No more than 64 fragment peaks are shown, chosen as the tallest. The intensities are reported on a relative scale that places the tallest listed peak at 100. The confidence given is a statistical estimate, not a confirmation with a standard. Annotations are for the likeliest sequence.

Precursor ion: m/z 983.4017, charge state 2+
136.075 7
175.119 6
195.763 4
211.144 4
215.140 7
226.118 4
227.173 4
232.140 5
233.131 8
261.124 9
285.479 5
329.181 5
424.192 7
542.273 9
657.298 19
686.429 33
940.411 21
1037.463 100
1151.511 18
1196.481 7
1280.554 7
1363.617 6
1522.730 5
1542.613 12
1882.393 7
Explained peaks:
175.12 → y1+ +R
232.14 → y2+ +G
542.27 → y4+ +YF
657.30 → y5+ +D
940.41 → y8+ +PAD
1037.46 → y9+ +P
1151.51 → y10+ +N
1280.55 → y11+ +E
1542.61 → y13+ +DM(+15.99)
261.12 → b2+ +M(+15.99)L
424.19 → b3+ +Y
233.13 → a2+
136.08 → imm(Y)
Proposed sequence: M(+15.99)LYDM(+15.99)ENPPADDYFGR
Confidence in the match: 0.99
Modifications: oxidation on M1 and oxidation on M5; Monoisotopic mass: 1964.7921 Da; Error: -1.6 ppm; Share of listed intensity explained: 71%; Protein match: Lipoma-preferred partner homolog (Lpp, Q8BFW7); Position in protein: 401-416; Observed mass: 1964.789 Da; Residues whose order the peaks leave open: M1-L2, D4-M5, P9-D11, Y13-F14

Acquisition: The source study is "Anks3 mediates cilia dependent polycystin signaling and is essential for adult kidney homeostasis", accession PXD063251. The analysed material came from Mus musculus. The sample: strain: Pkd1 flox/flox; Pax8rtTA; TetOCre; material: primary kidney cell culture; extract: anti-Anks3 immunoprecipitate, 75 kDa gel band. The protease used was trypsin. Analysis was carried out on Q Exactive Plus.